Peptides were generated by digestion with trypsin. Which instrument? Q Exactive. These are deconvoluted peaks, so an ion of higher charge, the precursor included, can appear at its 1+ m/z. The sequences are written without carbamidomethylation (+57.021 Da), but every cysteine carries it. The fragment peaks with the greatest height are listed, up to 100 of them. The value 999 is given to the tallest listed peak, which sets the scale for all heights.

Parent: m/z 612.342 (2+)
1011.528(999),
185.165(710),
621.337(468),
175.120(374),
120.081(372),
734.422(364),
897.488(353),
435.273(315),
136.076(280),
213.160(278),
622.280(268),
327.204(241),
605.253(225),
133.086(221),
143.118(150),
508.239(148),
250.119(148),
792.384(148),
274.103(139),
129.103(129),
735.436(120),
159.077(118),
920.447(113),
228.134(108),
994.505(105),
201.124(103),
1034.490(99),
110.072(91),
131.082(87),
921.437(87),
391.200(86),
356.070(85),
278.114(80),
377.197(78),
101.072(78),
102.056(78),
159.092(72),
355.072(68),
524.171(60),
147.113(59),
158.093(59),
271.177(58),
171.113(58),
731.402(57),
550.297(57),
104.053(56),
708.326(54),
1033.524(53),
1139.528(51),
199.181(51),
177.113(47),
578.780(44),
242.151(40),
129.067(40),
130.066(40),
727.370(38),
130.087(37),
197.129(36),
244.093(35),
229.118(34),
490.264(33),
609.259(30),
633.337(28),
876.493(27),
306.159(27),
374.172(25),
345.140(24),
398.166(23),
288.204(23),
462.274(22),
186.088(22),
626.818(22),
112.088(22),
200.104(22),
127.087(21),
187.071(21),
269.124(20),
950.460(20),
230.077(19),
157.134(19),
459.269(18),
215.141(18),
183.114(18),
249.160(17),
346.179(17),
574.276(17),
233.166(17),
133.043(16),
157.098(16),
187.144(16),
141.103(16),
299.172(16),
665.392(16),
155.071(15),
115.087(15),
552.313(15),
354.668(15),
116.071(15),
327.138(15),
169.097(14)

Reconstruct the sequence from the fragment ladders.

The neutral mass calculated from the precursor m/z 612.342 and charge 2+ is 1222.669 Da.

For the y series, read from the C-terminus and start from water plus a proton (19.018):
y1 175.120: +156.102 = R
y2 288.204: +113.084 = L/I
y3 435.273: +147.069 = F
y4 550.297: +115.024 = D
y5 621.337: +71.040 = A
y6 734.422: +113.085 = L/I
y7 897.488: +163.066 = Y
y8 1011.528: +114.040 = N
Remaining mass between the last y ion and MH+: 212.15 = a gap consistent with L/I + V

From a start of one proton (1.007), the b ions read from the N-terminal end:
b2 213.160: +212.153 = a gap consistent with L/I + V
b3 327.204: +114.044 = N
b4 490.264: +163.060 = Y

Result: {212.153}NYLADFLR, incomplete where a mass is shown. L = Leu or Ile.

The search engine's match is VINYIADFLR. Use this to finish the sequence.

VI accounts for the 212.153 gap (calc. 212.152).
The whole peptide comes to 1222.671 Da, against 1222.669 measured.

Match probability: 0.99
Interpreted peaks: 112.088 [imm R-NH3]; 120.081 [imm F]; 136.076 [imm Y]; 158.093 [y1-NH3]; 159.077 [internal AD-CO]; 175.120 [y1]; 185.165 [a2]; 187.071 [internal AD]; 213.160 [b2]; 228.134 [internal IN]; 250.119 [internal NY-CO]; 271.177 [y2-NH3]; 278.114 [internal NY]; 288.204 [y2]; 327.204 [b3]; 391.200 [internal INY]; 435.273 [y3]; 462.274 [a4]; 490.264 [b4]; 550.297 [y4]; 621.337 [y5]; 734.422 [y6]; 897.488 [y7]; 994.505 [y8-NH3]; 1011.528 [y8]